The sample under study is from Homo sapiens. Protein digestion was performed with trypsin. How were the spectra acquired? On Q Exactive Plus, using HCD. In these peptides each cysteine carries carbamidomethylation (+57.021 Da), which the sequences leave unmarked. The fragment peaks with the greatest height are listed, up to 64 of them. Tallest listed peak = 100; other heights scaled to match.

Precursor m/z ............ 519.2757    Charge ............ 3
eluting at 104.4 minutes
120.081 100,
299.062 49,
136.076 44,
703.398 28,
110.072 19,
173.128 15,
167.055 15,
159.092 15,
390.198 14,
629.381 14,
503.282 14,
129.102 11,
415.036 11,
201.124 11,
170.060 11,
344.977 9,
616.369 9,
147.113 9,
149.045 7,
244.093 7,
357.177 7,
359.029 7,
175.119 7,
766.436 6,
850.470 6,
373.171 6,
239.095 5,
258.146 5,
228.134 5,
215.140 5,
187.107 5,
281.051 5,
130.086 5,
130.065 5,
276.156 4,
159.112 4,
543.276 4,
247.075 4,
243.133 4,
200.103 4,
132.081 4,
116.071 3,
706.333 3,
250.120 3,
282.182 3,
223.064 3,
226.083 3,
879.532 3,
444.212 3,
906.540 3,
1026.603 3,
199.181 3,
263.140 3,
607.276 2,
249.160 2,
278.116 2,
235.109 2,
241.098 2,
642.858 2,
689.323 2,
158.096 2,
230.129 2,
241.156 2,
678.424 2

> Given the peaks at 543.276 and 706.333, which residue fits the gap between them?
The spacing comes out at 163.057. That corresponds to tyrosine (Y), residue mass 163.063.

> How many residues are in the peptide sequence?
The peptide is 13 residues long.

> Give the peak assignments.
120.081 imm(F), 129.102 y1-H2O+, 130.086 y1-NH3+, 136.076 imm(Y), 147.113 y1+, 159.112 a2+, 173.128 internal SL-CO, 187.107 b2+, 201.124 internal SL, 215.140 internal LE-CO, 226.083 internal EN-H2O, 228.134 internal LN, 235.109 internal FS, 243.133 internal LE, 244.093 internal EN, 250.120 internal NY-CO, 258.146 y2-H2O+, 276.156 y2+, 278.116 internal NY, 282.182 b3-H2O+, 357.177 internal LEN, 373.171 y3-NH3+, 390.198 y3+, 444.212 internal SLEN, 503.282 y4+, 543.276 b5+, 616.369 y5+, 703.398 y6+, 706.333 b6+, 850.470 y7+

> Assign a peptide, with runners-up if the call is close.
VSLENYFSLLNEK - very strong

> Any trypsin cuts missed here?
None were missed.

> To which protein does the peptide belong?
Tetraspanin-6 (TSPAN6, O43657), residues 44 to 56.